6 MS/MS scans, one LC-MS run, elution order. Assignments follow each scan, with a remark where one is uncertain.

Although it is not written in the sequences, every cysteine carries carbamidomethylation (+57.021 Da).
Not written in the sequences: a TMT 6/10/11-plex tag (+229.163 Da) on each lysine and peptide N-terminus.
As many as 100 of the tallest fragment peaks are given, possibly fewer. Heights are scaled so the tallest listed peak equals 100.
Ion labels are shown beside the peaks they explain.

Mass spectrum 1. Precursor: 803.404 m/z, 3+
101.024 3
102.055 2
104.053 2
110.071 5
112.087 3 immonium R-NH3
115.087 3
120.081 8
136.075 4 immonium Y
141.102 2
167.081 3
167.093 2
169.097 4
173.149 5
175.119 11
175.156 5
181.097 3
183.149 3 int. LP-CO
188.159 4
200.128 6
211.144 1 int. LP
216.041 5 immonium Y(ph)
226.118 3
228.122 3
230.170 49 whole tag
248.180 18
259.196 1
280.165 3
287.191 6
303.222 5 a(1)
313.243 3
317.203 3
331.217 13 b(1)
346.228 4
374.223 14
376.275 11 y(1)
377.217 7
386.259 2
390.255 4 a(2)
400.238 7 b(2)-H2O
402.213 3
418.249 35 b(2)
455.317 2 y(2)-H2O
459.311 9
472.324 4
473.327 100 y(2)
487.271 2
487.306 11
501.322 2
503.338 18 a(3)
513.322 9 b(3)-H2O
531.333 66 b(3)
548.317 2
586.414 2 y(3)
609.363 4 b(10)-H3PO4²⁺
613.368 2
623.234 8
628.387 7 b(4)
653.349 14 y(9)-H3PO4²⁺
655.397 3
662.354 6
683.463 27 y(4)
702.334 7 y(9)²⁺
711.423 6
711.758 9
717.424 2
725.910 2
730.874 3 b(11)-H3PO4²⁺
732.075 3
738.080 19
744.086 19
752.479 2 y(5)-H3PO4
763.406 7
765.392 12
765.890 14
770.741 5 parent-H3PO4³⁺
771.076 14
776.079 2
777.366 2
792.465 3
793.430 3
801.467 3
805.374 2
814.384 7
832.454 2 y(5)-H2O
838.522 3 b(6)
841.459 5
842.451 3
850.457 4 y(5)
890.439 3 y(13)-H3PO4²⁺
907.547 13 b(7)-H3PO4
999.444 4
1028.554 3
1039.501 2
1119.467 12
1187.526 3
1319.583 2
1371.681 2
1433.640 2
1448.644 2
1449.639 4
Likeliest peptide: TSLPPIS[Phospho]PGRY[Phospho]S[Phospho]PIPK
ID confidence: 0.99
Competing matches: nothing close

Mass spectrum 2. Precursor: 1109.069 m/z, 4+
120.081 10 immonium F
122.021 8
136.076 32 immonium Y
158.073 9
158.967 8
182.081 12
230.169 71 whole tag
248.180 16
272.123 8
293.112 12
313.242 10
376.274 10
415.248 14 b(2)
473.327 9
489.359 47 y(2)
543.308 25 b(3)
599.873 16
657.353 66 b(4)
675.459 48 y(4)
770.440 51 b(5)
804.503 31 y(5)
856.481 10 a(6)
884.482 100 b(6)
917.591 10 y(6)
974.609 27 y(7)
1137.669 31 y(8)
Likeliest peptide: NAQNINPSS[Phospho]SQNSQNFATYKEGYNVYGIESVKI as its M+1 isotope
ID confidence: 0.15
Competing matches: NAQNINPSSSQNS[Phospho]QNFATYKEGYNVYGIESVKI as its M+1 isotope (prob. 0.15); NAQNINPSSS[Phospho]QNSQNFATYKEGYNVYGIESVKI as its M+1 isotope (prob. 0.15); NAQNINPS[Phospho]SSQNSQNFATYKEGYNVYGIESVKI as its M+1 isotope (prob. 0.15)

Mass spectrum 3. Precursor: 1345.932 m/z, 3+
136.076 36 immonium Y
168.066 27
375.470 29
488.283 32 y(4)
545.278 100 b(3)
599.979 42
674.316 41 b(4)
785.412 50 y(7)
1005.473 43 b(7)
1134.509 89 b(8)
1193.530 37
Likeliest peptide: AEDEPYAEPYADYGGLQEHVY[Phospho]EEIGDAPELEAR as its M+1 isotope
ID confidence: 0.25
Competing matches: AEDEPYAEPY[Phospho]ADYGGLQEHVYEEIGDAPELEAR as its M+1 isotope (prob. 0.15); AEDEPYAEPYADY[Phospho]GGLQEHVYEEIGDAPELEAR as its M+1 isotope (prob. 0.15)

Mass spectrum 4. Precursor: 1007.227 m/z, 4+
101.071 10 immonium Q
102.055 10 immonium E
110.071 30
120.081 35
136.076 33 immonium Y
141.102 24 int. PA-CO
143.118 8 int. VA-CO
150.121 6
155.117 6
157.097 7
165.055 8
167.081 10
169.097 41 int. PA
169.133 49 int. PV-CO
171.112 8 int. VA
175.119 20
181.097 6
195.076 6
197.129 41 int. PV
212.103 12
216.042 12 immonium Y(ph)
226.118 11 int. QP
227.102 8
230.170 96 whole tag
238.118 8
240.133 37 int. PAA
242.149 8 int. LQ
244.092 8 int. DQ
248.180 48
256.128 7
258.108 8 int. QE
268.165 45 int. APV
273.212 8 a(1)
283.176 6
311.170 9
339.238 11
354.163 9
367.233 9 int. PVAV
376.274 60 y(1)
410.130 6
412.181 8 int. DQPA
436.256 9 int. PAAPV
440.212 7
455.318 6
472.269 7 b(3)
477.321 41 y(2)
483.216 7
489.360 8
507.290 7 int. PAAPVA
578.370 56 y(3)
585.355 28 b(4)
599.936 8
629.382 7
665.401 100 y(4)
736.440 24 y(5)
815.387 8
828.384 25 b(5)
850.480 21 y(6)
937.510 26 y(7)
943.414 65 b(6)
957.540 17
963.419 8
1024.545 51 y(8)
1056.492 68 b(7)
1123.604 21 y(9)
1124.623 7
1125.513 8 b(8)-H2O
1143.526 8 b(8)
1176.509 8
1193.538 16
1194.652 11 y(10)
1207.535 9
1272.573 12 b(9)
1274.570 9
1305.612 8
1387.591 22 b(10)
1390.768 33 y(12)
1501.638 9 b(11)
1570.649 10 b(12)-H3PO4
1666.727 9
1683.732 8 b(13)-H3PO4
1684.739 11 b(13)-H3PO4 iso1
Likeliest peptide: AGNLY[Phospho]DISEDNS[Phospho]LQELDQPAAPVAVSSNASTTK as its M+2 isotope
ID confidence: 0.75
Competing matches: AGNLY[Phospho]DISEDNS[Phospho]LQ[Deamidated]ELDQPAAPVAVSSNASTTK as its M+1 isotope (prob. 0.10); AGNLY[Phospho]DISEDNS[Phospho]LQELDQ[Deamidated]PAAPVAVSSNASTTK as its M+1 isotope (prob. 0.10)

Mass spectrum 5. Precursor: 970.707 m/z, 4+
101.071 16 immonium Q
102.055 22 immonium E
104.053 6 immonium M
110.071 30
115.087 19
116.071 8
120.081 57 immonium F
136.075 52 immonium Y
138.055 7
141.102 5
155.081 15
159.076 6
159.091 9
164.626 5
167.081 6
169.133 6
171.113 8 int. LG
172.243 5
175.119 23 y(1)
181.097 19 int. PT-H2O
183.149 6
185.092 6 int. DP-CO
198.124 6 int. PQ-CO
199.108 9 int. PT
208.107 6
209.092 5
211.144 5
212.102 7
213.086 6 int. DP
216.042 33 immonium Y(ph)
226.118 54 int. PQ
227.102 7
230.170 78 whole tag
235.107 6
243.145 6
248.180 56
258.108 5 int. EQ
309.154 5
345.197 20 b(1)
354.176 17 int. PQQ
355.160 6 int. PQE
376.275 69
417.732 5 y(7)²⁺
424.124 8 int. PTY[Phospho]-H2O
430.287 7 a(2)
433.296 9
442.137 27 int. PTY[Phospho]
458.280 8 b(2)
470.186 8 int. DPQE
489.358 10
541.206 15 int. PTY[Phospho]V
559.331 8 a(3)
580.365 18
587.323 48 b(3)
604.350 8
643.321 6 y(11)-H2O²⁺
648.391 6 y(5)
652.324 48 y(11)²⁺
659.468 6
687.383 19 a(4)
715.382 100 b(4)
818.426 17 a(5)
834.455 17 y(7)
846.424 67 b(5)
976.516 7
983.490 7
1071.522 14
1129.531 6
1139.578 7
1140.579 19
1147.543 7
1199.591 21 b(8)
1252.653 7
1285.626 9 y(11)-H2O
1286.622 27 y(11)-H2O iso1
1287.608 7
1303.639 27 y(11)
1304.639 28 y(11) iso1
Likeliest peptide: DIEQMPQQPTY[Phospho]VQALFDFDPQEDGELGFRR as its M+1 isotope
ID confidence: 0.80
Competing matches: DIEQMPQQPT[Phospho]YVQALFDFDPQEDGELGFRR as its M+1 isotope (prob. 0.10)

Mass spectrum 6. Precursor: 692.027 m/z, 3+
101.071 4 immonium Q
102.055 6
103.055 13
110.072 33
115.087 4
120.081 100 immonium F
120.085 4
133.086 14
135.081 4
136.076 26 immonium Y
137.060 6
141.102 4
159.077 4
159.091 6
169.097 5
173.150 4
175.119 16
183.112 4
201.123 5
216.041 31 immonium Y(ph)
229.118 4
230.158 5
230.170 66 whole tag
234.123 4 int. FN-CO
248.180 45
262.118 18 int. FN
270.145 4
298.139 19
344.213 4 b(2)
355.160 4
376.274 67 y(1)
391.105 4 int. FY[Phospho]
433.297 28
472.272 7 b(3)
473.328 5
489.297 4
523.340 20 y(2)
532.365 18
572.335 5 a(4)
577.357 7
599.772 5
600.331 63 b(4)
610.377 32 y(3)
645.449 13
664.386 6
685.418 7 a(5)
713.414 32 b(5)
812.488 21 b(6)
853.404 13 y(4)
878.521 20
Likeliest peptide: GGQQLVFNFY[Phospho]SFK as its M+1 isotope
ID confidence: 0.85
Competing matches: GGQQLVFN[Deamidated]FY[Phospho]SFK (prob. 0.15)
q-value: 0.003

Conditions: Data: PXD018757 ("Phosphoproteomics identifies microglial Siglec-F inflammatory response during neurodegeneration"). The biological source of the sample is Mus musculus. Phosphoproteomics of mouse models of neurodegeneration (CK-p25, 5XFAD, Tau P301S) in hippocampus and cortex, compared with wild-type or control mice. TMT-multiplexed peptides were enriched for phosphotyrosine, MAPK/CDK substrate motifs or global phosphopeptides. Recorded for this sample: method: TMT labelled, phosphopeptide enrichment, LC-MS/MS; extract: phosphotyrosine enrichment. Cleaved with trypsin. Ion dissociation was performed by HCD.